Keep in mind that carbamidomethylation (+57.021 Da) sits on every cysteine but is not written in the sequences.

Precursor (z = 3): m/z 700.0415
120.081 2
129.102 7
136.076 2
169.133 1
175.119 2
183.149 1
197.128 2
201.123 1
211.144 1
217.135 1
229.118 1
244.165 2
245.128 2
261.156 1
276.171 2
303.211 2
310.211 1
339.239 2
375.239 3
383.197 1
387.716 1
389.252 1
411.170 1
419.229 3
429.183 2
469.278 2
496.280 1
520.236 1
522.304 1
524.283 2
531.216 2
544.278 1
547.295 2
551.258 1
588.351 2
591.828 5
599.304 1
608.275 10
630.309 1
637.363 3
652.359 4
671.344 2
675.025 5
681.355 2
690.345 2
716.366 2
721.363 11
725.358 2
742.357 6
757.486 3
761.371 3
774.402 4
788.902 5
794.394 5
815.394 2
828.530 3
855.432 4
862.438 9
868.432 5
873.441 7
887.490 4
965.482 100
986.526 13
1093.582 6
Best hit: FKVFSADPLKPFIGGGFDR
Confidence: very strong, 99%
Modified residues: none
Formula: C101H148N24O25
Precursor error: -1.0 ppm
Intensity explained: 59%
Cleavages seen: 11 of 18
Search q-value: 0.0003
Labelled peaks:
965.48 y9
721.36 y7
608.28 y6
862.44 y16^2+
1093.58 y10
868.43 y8
788.90 y15^2+
652.36 y12^2+
375.24 b3
120.08 imm F
175.12 y1
276.17 b2
339.24 int PLK
547.30 y10^2+
245.13 int PF
183.15 int PL-CO
217.14 int PF-CO
211.14 int PL
522.30 b4
551.26 y5

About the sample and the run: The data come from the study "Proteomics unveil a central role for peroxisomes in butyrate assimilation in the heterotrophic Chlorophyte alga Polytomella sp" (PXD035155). Source species: Polytomella sp. SAG 198.80. Conditions of this sample: strain: SAG 198.80; material: cells; medium: HBP medium with butyrate (1 gC/L); time: exponential growth phase. The protein sample was treated with trypsin for digestion. Measurements were performed with Q Exactive HF as the instrument.